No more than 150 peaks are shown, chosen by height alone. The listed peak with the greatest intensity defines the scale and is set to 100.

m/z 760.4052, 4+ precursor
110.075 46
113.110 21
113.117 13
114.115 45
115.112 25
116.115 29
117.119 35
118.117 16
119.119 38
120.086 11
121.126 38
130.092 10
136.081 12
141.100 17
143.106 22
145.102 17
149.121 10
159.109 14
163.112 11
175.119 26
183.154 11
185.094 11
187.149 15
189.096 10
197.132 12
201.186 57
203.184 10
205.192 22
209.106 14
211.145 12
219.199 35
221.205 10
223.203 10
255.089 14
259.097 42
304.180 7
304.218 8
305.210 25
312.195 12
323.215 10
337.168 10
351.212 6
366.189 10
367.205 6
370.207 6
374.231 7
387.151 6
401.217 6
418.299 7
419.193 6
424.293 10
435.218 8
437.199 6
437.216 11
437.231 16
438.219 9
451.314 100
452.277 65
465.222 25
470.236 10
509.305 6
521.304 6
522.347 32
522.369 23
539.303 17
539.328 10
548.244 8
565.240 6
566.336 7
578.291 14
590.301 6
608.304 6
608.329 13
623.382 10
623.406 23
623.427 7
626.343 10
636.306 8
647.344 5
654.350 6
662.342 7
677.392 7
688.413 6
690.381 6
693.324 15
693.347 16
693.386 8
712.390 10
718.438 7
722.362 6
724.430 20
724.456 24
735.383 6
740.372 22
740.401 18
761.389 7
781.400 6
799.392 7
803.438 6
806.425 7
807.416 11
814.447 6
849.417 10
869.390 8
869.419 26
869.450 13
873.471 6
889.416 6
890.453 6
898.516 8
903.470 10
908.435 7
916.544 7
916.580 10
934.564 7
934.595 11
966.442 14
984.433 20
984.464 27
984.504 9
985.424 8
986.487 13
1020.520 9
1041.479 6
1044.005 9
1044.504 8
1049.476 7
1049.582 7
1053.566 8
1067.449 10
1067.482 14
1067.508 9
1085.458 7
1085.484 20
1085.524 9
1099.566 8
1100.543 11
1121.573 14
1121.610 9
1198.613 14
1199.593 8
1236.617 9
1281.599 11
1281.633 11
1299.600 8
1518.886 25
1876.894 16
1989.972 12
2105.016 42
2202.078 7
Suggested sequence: [iTRAQ8plex]-FSSNEN[Deamidated]TLTLGAQHALDPLTTAK[iTRAQ8plex] [very strong]
Calculated monoisotopic mass: 3037.6182 Da; Matched intensity: 39%; Bonds covered: 15 of 22; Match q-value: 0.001; Precursor neutral mass: 3037.592 Da
Assignments: 113.11 is tag reporter; 113.12 is tag reporter; 114.12 is tag reporter; 115.11 is tag reporter; 116.12 is tag reporter; 117.12 is tag reporter; 118.12 is tag reporter; 119.12 is tag reporter; 305.21 is tag ion; 370.21 is internal-LGAQ; 424.29 is a1; 437.22 is internal-HALD; 451.31 is y1; 452.28 is b1; 521.30 is b2-H2O; 522.35 is y2; 539.30 is b2; 608.33 is b3-H2O; 623.41 is y3; 626.34 is b3; 677.39 is y10-NH3²⁺; 712.39 is a4; 722.36 is b4-H2O; 724.46 is y4; 740.40 is b4; 869.42 is b5; 916.58 is y6-H2O; 934.60 is y6; 966.44 is b6-H2O; 984.46 is b6; 986.49 is b16-H2O²⁺; 1044.01 is b17-H2O²⁺; 1044.50 is b17-H2O²⁺ iso1; 1067.48 is b7-H2O; 1085.52 is b7; 1198.61 is b8; 1199.59 is b20-H2O²⁺; 1281.63 is b9-H2O; 1876.89 is b15; 2105.02 is b17; 2202.08 is b18

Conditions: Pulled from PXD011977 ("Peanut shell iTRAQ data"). Derived from Arachis hypogaea. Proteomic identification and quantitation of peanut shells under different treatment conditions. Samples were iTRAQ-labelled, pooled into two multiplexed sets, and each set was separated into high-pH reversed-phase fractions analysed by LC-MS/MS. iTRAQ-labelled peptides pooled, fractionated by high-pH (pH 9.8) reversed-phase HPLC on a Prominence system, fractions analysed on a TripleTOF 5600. The sample: run type: fraction series; material: shell; extract: high-pH reversed-phase peptide fraction; itraq channels: mixed treatment conditions. Proteins were proteolysed with trypsin. Acquisition instrument: TripleTOF 5600.